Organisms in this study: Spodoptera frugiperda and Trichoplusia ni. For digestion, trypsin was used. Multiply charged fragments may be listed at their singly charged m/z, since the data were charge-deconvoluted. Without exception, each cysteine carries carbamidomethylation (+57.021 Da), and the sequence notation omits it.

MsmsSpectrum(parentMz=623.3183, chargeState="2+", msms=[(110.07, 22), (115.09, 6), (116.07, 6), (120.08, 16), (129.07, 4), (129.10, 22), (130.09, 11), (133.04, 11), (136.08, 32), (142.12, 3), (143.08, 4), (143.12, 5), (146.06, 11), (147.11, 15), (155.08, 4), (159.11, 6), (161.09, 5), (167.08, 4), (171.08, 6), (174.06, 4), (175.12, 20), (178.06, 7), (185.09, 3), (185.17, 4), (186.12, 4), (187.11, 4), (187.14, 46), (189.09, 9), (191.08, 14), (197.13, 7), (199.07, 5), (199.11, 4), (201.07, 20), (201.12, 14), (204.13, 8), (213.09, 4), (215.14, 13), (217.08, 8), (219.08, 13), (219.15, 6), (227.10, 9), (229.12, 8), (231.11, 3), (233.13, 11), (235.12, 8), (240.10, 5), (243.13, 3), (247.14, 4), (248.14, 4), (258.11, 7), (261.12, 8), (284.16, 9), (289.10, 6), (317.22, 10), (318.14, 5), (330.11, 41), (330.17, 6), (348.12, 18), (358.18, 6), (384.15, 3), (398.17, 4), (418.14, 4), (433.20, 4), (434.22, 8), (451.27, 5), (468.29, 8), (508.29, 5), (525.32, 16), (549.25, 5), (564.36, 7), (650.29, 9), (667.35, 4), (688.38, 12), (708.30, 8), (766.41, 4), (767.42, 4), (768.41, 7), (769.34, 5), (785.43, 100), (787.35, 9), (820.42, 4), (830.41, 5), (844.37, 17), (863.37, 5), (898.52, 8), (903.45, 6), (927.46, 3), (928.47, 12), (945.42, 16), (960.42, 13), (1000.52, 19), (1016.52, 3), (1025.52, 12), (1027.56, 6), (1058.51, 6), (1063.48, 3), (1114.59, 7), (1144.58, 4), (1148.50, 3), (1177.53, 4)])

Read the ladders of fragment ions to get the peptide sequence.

Neutral mass 1244.622 Da (precursor m/z 623.3183, 2+).

y series from the C-terminal end, starting value H2O + H+ (19.018):
y1 175.12: +156.10 = R
y(n) 468.29: +293.17 = a gap that could be H + R
y(n) 525.32: +57.03 = G
y(n) 688.38: +163.06 = Y
y(n) 785.43: +97.05 = P
y(n) 898.52: +113.09 = L/I
y(n) 1027.56: +129.04 = E
y(n) 1114.59: +87.03 = S
From the last y ion to the intact peptide (MH+): 131.04 = M

b fragments, read from the N-terminus, starting with one proton (1.007):
b2 219.08: +218.07 = a gap that could be A + M(+15.99), or M + S
b3 348.12: +129.04 = E

Combined: MSELPYG{293.17}R. These steps give only the mass of each gap. Any L could be I.

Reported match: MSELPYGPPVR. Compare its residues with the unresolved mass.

The gap of 293.17 is PPV, calculated 293.174.
Its calculated mass is 1244.622 Da, and the precursor gives 1244.622.

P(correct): 99%
Fragment annotation: 175.12 [y1] | 468.29 [y4] | 525.32 [y5] | 688.38 [y6] | 785.43 [y7] | 898.52 [y8] | 1027.56 [y9] | 1114.59 [y10] | 219.08 [b2] | 348.12 [b3] | 451.27 [y4-17] | 508.29 [y5-17] | 768.41 [y7-17] | 201.07 [b2-18] | 330.11 [b3-18] | 191.08 [a2] | 318.14 [int PYG] | 330.17 [int SEL] | 136.08 [imm. Y]